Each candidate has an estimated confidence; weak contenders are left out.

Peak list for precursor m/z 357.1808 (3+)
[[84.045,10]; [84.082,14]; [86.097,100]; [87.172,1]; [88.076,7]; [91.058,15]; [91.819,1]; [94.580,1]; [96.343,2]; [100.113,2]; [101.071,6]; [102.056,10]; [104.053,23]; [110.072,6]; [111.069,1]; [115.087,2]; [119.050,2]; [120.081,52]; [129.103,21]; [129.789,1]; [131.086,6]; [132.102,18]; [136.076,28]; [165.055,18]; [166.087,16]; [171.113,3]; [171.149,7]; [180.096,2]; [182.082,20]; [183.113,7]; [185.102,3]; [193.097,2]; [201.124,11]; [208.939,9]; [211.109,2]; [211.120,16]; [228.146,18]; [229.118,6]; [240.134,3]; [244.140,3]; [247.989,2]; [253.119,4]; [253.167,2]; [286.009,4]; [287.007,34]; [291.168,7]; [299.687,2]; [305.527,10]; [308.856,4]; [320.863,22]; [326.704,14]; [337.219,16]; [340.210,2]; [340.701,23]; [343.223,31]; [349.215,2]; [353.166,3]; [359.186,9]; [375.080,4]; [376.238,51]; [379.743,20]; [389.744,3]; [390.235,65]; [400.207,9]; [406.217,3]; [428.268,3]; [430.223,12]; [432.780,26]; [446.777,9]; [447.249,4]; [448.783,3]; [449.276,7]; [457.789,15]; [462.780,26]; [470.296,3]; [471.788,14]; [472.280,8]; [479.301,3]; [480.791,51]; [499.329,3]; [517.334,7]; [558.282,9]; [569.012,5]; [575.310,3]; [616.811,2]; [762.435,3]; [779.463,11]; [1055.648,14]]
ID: ARMAQKMSF (prob. 99%)
Formula: C45H76N14O12S2 | Precursor error: -0.3 ppm | Bonds covered: 6 of 8 | Protein match: Uncharacterized protein KIAA0930 (KIAA0930, Q6ICG6) | Species: Homo sapiens | Observed mass: 1068.521 Da
Fragment matches:
166.09 y1
253.12 y2
228.15 b2
359.19 b3
180.10 b3++
430.22 b4
558.28 b5
211.12 b2-NH3
400.21 b7-H2O++
84.05 Q-NH3 immonium
84.08 K-NH3 immonium
101.07 Q immonium
104.05 M immonium
120.08 F immonium

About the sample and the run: Biological source: Homo sapiens. Experimental condition: material: lung tumor tissue; clinical group: non-small cell lung carcinoma; extract: MHC class I immunoprecipitation (W6/32), eluted peptides. Was there a digestion step? No, the peptides were measured without protease treatment. Which instrument? orbitrap.